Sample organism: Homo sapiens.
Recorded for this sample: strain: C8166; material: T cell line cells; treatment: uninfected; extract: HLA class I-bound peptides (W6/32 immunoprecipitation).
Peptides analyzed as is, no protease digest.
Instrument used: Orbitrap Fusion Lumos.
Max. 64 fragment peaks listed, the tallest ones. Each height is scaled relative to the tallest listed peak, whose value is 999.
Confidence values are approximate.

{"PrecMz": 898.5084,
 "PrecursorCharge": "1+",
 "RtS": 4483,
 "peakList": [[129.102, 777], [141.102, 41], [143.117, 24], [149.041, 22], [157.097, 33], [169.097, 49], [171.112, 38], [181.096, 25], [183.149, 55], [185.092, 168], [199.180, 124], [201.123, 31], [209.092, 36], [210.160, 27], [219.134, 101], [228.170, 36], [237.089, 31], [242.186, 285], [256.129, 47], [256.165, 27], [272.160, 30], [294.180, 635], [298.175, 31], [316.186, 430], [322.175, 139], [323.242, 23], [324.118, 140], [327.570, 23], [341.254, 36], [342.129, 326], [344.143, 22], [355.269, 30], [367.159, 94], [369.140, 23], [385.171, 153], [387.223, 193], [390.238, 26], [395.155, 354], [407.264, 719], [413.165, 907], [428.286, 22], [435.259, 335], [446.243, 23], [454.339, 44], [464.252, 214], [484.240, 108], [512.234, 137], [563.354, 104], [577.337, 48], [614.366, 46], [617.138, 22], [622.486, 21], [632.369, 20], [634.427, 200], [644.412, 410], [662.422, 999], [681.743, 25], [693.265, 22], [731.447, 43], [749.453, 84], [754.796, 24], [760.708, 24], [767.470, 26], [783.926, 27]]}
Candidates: {"[Gln->pyro-Glu]-QPLLKVSM": "near certain"}
Mods: cyclisation to pyroglutamate on the N-terminus
Theoretical neutral mass: 897.4994 Da
Mass error: +1.9 ppm
Matched intensity: 45%
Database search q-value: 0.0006
Source protein: Fanconi anemia group I protein (FANCI, Q9NVI1)
Neutral mass: 897.501 Da
Matched peaks: b6 662.422 | a4 407.264 | a3 294.180 | b6-H2O 644.412 | b4 435.259 | y4 464.252 | a6 634.427 | b3 322.175 | b5 563.354 | b7 749.453 | y5 577.337 | internal LLKV 454.339 | b7-H2O 731.447 | internal LKV 341.254 | b2 209.092 | y2 237.089 | internal LLK 355.269 | a2 181.096 | y4-H2O 446.243 | internal LKVS 428.286